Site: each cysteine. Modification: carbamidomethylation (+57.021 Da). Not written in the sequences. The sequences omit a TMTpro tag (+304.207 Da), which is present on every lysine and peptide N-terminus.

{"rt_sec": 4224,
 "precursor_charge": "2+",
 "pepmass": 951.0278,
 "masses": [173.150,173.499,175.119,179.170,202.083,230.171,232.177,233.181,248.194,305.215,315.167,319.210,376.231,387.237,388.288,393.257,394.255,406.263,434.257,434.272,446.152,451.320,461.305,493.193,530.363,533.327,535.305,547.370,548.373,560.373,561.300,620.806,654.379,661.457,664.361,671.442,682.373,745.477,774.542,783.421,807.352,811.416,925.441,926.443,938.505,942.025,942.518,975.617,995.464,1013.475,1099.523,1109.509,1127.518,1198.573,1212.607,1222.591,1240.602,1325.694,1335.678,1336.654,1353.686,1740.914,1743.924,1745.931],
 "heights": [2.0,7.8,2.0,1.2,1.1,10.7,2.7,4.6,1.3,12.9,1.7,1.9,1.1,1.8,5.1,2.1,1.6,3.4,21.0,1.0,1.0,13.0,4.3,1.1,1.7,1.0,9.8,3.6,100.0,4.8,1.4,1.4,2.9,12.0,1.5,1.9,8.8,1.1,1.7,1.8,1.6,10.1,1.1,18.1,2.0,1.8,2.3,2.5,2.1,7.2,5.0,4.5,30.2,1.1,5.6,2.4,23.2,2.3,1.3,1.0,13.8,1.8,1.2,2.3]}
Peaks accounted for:
| m/z | ion |
|---|---|
| 202.083 | internal SN |
| 305.215 | intact tag |
| 315.167 | internal SNL |
| 406.263 | a1 |
| 434.257 | b1 |
| 446.152 | internal EDSN |
| 451.320 | y1 |
| 493.193 | internal TFED |
| 530.363 | y2-18 |
| 535.305 | b2 |
| 548.373 | y2 |
| 654.379 | a3 |
| 661.457 | y3 |
| 664.361 | b3-18 |
| 682.373 | b3 |
| 774.542 | y4 |
| 783.421 | a4 |
| 811.416 | b4 |
| 926.443 | b5 |
| 942.025 | precursor-18^2 |
| 942.518 | precursor-17^2 |
| 975.617 | y6 |
| 995.464 | b6-18 |
| 1013.475 | b6 |
| 1099.523 | a7 |
| 1109.509 | b7-18 |
| 1127.518 | b7 |
| 1212.607 | a8 |
| 1222.591 | b8-18 |
| 1240.602 | b8 |
| 1325.694 | a9 |
| 1335.678 | b9-18 |
| 1336.654 | b9-17 |
| 1353.686 | b9 |
Candidate: ETFEDSNLLPK
Probability correct: 0.99
Mods: only the fixed ones | Formula: C73[13C]14H139N15[15N]4O27 | Monoisotopic mass: 1900.0439 Da | Mass error: -1.5 ppm | Matched intensity: 81% | Bonds covered: 10 of 10 | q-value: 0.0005 | Species: Rattus norvegicus | Neutral mass: 1900.041 Da

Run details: Species of origin: Rattus norvegicus. Conditions of this sample: material: whole brain. Digestion: trypsin. Peptides were fragmented with HCD and the spectra were recorded on Orbitrap Fusion.